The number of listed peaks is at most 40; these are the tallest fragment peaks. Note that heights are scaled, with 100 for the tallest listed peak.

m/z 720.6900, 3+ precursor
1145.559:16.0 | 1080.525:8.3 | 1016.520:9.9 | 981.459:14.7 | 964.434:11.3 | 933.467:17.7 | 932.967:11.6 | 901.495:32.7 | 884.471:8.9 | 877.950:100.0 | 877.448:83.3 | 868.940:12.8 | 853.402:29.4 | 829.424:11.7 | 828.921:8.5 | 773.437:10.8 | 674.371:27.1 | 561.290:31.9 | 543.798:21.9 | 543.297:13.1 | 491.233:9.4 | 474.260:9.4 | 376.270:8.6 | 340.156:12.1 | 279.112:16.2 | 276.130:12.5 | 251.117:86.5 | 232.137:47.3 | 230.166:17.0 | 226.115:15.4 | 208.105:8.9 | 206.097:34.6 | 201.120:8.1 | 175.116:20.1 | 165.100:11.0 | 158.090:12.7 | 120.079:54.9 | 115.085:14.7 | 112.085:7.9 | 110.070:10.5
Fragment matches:
- y15^2+i, 877.950
- a2, 251.117
- y15^2, 877.448
- imm. F, 120.079
- y2, 232.137
- y8, 901.495
- y5, 561.290
- y6, 674.371
- y1, 175.116
- y16-NH3^2+i, 933.467
- b2, 279.112
- y10, 1145.559
- internal QP, 226.115
- y15-NH3^2, 868.940
- y1-NH3, 158.090
- internal FQ, 276.130
- internal PQN, 340.156
- y14^2+i, 829.424
- y16-NH3^2, 932.967
- y7, 773.437
- y9, 1016.520
- y4, 474.260
- y8-NH3, 884.471
- y14^2, 828.921
- parent^2, 1080.525
- internal LS, 201.120
- imm. R-NH3, 112.085
Ranked matches:
  MFQPQNLREDQVLSLEGR (prob. 99%)
PTMs: none; Formula: C92H150N28O30S; Monoisotopic mass: 2159.0793 Da; Error: -14.4 ppm; Bond coverage: 12 of 17; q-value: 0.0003; Protein's organism: Mus musculus

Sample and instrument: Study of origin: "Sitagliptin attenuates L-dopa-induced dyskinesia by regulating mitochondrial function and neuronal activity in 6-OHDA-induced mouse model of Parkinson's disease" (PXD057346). The specimen is from Mus musculus. The sample: run type: fraction series; material: striatum; mixed conditions: vehicle + L-dopa and sitagliptin + L-dopa; fraction: fraction 09. The sample was digested using trypsin. Instrument: Orbitrap Exploris 240, HCD.